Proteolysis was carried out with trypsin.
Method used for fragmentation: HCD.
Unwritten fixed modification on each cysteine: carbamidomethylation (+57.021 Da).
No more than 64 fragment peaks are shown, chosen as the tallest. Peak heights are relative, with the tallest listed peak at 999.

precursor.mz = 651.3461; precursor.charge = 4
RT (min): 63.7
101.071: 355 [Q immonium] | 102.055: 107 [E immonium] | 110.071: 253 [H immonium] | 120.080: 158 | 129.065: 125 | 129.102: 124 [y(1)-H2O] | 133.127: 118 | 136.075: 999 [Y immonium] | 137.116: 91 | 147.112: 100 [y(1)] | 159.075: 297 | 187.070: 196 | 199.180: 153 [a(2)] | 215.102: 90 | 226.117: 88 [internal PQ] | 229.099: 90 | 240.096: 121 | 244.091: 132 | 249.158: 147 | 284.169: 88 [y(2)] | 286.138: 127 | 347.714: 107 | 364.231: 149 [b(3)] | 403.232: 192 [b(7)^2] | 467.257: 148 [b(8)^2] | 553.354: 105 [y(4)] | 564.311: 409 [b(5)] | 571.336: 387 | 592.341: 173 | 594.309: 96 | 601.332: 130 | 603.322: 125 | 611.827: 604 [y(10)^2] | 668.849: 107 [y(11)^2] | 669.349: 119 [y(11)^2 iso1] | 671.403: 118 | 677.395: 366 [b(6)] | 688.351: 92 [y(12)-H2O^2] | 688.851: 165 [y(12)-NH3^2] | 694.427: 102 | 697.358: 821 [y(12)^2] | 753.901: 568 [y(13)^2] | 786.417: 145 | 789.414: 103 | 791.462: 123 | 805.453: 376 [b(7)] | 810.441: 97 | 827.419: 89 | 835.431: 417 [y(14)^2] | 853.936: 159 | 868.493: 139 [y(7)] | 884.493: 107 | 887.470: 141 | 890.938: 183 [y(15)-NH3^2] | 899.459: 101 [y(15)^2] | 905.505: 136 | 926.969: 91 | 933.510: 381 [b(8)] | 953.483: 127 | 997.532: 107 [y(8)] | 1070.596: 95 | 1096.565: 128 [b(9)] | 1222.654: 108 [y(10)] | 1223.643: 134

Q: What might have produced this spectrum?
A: ILHAELQQYLGNPQESLDRLHK 99%

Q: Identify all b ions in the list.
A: b3, b5, b6, b7, b8 and b9.

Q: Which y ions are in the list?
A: y1, y2, y4, y7, y8, y10, y11, y12, y13, y14 and y15.